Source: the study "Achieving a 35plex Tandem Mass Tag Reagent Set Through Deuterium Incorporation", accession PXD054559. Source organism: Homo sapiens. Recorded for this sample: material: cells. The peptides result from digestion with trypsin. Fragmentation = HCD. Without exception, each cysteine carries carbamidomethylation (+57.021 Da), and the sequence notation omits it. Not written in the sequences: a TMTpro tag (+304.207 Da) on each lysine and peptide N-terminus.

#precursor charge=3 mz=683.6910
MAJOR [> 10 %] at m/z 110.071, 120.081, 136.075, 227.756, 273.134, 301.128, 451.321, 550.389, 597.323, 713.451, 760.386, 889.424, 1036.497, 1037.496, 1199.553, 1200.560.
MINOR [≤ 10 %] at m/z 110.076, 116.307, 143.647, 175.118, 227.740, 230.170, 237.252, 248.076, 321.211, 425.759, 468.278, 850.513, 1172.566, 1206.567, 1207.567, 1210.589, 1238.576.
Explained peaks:
- 451.321: y1
- 550.389: y2
- 713.451: y3
- 850.513: y4
- 425.759: y4^2
- 468.278: b1
- 597.323: b2
- 760.386: b3
- 889.424: b4
- 1036.497: b5
- 1199.553: b6
- 273.134: internal YH-28
- 301.128: internal YH
- 110.071: imm(H)
- 120.081: imm(F)
- 136.075: imm(Y)
- 1200.560: b6 M+1
Potential peptides:
1. YEYEFYHYVK	confident
PTMs: only the fixed ones | Calculated mass: 2048.0541 Da | Precursor mass error: -1.4 ppm | Cleavages seen: 9 of 9 | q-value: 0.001 | Protein: Uronyl 2-sulfotransferase (UST, Q9Y2C2) | Residues: 343-352 | Organism: Homo sapiens | Precursor neutral mass: 2048.051 Da | Order not shown by the fragments: none